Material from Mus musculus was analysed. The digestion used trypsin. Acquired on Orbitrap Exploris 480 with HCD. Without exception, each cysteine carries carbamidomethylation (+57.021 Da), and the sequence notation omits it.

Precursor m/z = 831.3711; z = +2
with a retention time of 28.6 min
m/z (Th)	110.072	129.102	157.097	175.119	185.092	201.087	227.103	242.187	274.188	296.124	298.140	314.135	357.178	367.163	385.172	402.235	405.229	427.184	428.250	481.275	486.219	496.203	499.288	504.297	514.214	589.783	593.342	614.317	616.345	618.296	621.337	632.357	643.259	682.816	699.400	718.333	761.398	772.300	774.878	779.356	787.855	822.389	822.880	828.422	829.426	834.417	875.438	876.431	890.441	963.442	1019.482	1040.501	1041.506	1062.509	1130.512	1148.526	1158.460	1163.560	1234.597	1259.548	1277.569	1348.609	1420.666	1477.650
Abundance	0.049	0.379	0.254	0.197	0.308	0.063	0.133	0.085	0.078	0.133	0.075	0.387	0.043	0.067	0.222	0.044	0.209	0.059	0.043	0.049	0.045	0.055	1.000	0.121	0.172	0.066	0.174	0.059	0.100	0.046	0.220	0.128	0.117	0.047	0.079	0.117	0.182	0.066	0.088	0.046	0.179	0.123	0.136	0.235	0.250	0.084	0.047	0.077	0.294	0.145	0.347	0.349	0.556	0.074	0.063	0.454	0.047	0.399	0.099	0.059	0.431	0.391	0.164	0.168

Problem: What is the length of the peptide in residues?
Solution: A total of 14 residues.

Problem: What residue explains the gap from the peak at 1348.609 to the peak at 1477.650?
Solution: Gap: 129.041 | Match: glutamate (E) | Residue mass: 129.043

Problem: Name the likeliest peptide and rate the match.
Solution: SPEAEEEEEQVMVR, 99%

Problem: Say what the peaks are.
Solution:
  157.097 a2+
  175.119 y1+
  185.092 b2+
  201.087 internal EA
  227.103 internal PE
  274.188 y2+
  296.124 b3-H2O+
  298.140 internal PEA
  314.135 b3+
  357.178 a4+
  367.163 b4-H2O+
  385.172 b4+
  405.229 y3+
  427.184 internal PEAE
  486.219 a5+
  496.203 b5-H2O+
  504.297 y4+
  514.214 b5+
  632.357 y5+
  643.259 b6+
  761.398 y6+
  772.300 b7+
  787.855 y13++
  890.441 y7+
  1019.482 y8+
  1130.512 y9-H2O+
  1148.526 y9+
  1259.548 y10-H2O+
  1277.569 y10+
  1348.609 y11+
  1477.650 y12+
Likely also present: LKGEATVSFDDPPSAK (2+, m/z 831.42): b2+ 242.187, y4+ 402.235, b4+ 428.250, b5+ 499.288, y6+ 614.317, b7+ 699.400, y9+ 963.442, y10+ 1062.509, b11+ 1163.560, y12+ 1234.597, y14+ 1420.666